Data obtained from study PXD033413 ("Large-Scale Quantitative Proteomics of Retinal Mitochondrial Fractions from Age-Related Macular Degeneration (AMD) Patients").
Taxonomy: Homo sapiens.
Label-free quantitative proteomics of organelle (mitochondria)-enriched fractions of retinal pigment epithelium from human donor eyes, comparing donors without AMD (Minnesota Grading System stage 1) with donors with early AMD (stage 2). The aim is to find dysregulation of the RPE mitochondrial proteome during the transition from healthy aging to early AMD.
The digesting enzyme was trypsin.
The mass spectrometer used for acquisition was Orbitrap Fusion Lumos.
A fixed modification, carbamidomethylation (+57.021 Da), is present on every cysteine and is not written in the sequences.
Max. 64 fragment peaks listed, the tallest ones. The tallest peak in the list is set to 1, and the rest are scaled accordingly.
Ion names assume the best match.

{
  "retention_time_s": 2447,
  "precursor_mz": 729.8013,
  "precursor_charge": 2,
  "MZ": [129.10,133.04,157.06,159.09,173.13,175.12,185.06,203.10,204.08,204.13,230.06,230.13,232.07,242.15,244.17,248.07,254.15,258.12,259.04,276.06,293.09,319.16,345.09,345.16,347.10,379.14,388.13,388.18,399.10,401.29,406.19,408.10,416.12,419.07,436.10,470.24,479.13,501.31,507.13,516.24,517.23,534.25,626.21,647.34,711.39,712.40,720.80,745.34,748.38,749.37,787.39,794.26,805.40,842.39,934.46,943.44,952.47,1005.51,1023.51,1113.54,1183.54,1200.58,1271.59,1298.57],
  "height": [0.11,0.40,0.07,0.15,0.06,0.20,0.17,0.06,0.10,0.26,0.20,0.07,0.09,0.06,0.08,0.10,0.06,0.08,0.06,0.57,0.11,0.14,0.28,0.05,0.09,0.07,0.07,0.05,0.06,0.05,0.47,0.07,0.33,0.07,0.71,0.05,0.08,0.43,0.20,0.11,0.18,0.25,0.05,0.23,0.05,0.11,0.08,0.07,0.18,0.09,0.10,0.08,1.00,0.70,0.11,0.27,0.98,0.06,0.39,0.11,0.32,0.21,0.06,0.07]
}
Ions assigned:
mz,ion
204.13,y2 +GK
319.16,y3 +D
406.19,y4 +S
534.25,y5 +Q
647.34,y6 +L
748.38,y7 +T
805.40,y8 +G
952.47,y9 +F
1023.51,y10 +A
1183.54,y11 +C
1298.57,y12 +D
276.06,b2 +CD
436.10,b3 +C
507.13,b4 +A
129.10,y1-H2O
388.18,y4-H2O
516.24,y5-H2O
517.23,y5-NH3
787.39,y8-H2O
934.46,y9-H2O
1005.51,y10-H2O
794.26,b7-H2O
133.04,a1
248.07,a2
408.10,a3
479.13,a4
720.80,precursor-H2O²⁺
204.08,int CA-CO
232.07,int CA
242.15,int LQ
347.10,int DCA
379.14,int CAF
Proposed sequence: CDCAFGTLQSDGK [secure]
Modifications: only the fixed ones
Mass error: -2.4 ppm
Explained intensity: 63%
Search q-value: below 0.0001
From protein: Low-density lipoprotein receptor-related protein 2 (LRP2, P98164)
Position in protein: 2368-2380
Likely co-fragmented peptide: WASGLTPAQNCPR, 2+, precursor 729.35. Ions: y1 175.12, b2 258.12, b3 345.16, y6 745.34, y7 842.39, y8 943.44, y10 1113.54, y11 1200.58